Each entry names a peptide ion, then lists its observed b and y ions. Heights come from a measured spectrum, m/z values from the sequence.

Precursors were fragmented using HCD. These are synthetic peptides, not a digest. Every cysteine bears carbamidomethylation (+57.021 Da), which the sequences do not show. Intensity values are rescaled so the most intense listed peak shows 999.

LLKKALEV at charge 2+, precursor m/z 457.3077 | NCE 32
118.086 240 y1
227.175 210 b2
242.186 70 b4²⁺
247.129 60 y2
334.247 20 b6²⁺
344.224 60 y6²⁺
355.270 20 b3
360.213 10 y3
398.768 100 b7²⁺
400.766 270 y7²⁺
431.250 10 y4
483.365 40 b4
554.402 220 b5
559.345 280 y5
667.487 110 b6
687.440 999 y6
796.529 120 b7
800.524 270 y7

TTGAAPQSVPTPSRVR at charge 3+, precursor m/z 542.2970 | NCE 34
203.103 110 b2
260.124 30 b3
331.161 40 b4
402.198 20 b5
406.741 60 y7²⁺
456.275 30 y8²⁺
499.791 80 y9²⁺
563.820 70 y10²⁺
612.346 849 y11²⁺
614.373 20 y5
647.865 220 y12²⁺
683.383 120 y13²⁺
711.894 999 y14²⁺
762.418 100 y15²⁺
812.474 170 y7
998.574 20 y9

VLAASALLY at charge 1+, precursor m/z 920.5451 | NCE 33
182.081 31 y1
213.160 391 b2
284.197 669 b3
295.165 144 y2
355.234 319 b4
408.249 10 y3
442.266 484 b5
513.303 999 b6
626.387 258 b7
739.471 21 b8

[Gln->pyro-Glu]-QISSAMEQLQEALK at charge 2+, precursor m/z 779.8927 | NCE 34
147.113 460 y1
225.123 350 b2
260.197 270 y2
312.155 529 b3
331.234 370 y3
399.187 310 b4
460.277 440 y4
470.225 649 b5
588.335 450 y5
601.265 170 b6
701.419 539 y6
730.308 130 b7
829.478 559 y7
858.366 50 b8
958.520 999 y8
971.450 90 b9
1089.561 809 y9
1160.598 250 y10
1247.630 40 y11

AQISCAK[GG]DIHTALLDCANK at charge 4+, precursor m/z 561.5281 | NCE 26
147.113 110 y1
200.103 749 b2
261.156 160 y2
304.129 50 y5²⁺
313.187 100 b3
332.193 70 y3
360.671 90 y6²⁺
400.219 50 b4
447.219 50 b11³⁺
492.223 230 y4
538.275 80 y13³⁺
571.785 120 y10²⁺
607.250 440 y5
615.298 220 y15³⁺
628.327 320 y11²⁺
644.309 789 y16³⁺
670.325 110 b11²⁺
682.003 999 y17³⁺
685.840 210 y12²⁺
720.334 370 y6
762.385 200 b13²⁺
806.909 310 y13²⁺
833.419 180 y7
842.428 220 y14²⁺
904.456 80 y8
922.443 240 y15²⁺
965.959 310 y16²⁺
1005.503 140 y9

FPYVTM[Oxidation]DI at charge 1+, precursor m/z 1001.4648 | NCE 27
245.128 370 b2
394.164 330 y3
408.192 979 b3
495.212 729 y4
507.260 999 b4
594.280 200 y5
608.308 549 b5
755.343 160 b6
757.344 100 y6
854.396 270 y7
870.370 549 b7

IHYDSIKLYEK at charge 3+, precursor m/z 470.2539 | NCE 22
147.113 111 y1
251.150 382 b2
276.155 12 y2
276.655 12 y4²⁺
340.703 62 y5²⁺
414.214 25 b3
429.229 12 b7²⁺
439.219 62 y3
440.761 247 y7²⁺
485.771 37 b8²⁺
498.274 49 y8²⁺
529.241 86 b4
552.303 136 y4
567.303 25 b9²⁺
579.806 999 y9²⁺
616.273 74 b5
631.824 99 b10²⁺
648.335 468 y10²⁺
680.398 74 y5
729.357 62 b6
880.514 12 y7
995.541 12 y8

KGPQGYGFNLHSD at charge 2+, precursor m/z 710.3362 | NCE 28
186.124 30 b2
221.077 50 y2
358.136 699 y3
411.235 40 b4
468.257 30 b5
471.220 70 y4
475.230 110 b9²⁺
531.772 60 b10²⁺
585.263 70 y5
600.301 969 b11²⁺
617.778 270 y11²⁺
631.320 90 b6
643.817 659 b12²⁺
646.289 170 y12²⁺
688.341 50 b7
732.331 40 y6
789.353 150 y7
835.410 90 b8
949.453 290 b9
952.416 50 y8
1009.437 180 y9
1062.537 999 b10
1137.496 20 y10
1199.596 20 b11
1234.549 20 y11
1291.570 90 y12

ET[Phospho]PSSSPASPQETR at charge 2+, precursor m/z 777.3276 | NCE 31
175.119 20 y1
276.167 80 y2
311.064 40 b2
405.209 30 y3
443.225 50 y8²⁺
495.149 10 b4
622.299 270 y12²⁺
630.321 330 y5
717.353 160 y6
788.390 60 y7
885.442 999 y8
972.474 270 y9
1059.506 200 y10
1146.539 110 y11
1243.591 90 y12